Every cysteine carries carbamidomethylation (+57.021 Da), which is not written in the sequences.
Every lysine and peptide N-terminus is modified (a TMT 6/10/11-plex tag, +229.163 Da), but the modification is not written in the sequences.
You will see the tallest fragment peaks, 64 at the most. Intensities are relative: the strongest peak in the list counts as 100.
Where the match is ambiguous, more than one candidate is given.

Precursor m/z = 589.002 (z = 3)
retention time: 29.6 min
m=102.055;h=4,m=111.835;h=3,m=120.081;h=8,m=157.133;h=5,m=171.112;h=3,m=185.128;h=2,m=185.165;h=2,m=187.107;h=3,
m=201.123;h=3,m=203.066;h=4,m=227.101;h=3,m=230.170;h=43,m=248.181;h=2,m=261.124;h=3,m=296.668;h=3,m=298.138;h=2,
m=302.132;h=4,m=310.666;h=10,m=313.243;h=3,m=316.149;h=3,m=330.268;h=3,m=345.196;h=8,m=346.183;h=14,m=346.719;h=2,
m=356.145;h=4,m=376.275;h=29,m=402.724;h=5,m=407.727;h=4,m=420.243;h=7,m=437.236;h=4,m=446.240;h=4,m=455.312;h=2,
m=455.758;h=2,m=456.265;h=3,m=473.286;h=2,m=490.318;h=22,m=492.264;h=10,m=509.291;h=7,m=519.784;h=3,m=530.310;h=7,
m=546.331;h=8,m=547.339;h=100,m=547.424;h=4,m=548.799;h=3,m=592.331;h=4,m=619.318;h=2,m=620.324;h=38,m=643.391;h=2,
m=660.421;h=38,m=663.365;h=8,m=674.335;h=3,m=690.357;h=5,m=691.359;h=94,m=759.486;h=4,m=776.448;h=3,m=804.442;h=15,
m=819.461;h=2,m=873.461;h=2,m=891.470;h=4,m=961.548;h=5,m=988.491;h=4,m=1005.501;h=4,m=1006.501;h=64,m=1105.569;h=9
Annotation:
376.28 y1
490.32 y2
547.34 y3
660.42 y4
759.49 y5
961.55 y7
345.20 b1
492.26 b2
620.32 b3
691.36 b4
804.44 b5
891.47 b6
1006.50 b7
1105.57 b8
473.29 y2-NH3
530.31 y3-NH3
643.39 y4-NH3
674.34 b4-NH3
873.46 b6-H2O
988.49 b7-H2O
592.33 a3
663.37 a4
776.45 a5
157.13 internal AI-CO
171.11 internal IG
185.13 internal AI
201.12 internal IS
203.07 internal SD
298.14 internal ISD-H2O
302.13 internal SDV
316.15 internal ISD
120.08 immonium F
230.17 cleaved tag
Candidate peptides:
1) DFQAISDVIGNK | near certain, 99%
Modifications: only the fixed ones
Formula: C73[13C]8H131N17[15N]2O24
Bond coverage: 11 of 11
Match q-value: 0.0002
Protein's organism: Gallus gallus
Neutral mass: 1763.984 Da
Order not fixed by the main ion series: none

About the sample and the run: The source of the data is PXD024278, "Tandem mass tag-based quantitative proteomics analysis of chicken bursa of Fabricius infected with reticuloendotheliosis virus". The sample was obtained from Gallus gallus. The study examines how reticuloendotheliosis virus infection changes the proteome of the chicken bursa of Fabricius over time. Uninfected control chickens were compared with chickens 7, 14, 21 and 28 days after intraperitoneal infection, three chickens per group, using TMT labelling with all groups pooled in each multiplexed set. Bursa ground in liquid nitrogen, TCA/acetone precipitation, SDS lysis, trypsin digestion, TMT labelling and pooling, high-pH reversed-phase fractionation into 6 fractions; nanoLC (EASY-nLC 1000) Q Exactive Plus DDA. The sample: strain: specific-pathogen-free chicken; material: bursa of Fabricius; fraction: 5. Peptides were generated by digestion with trypsin. The instrument was Q Exactive Plus, and the fragmentation method was HCD.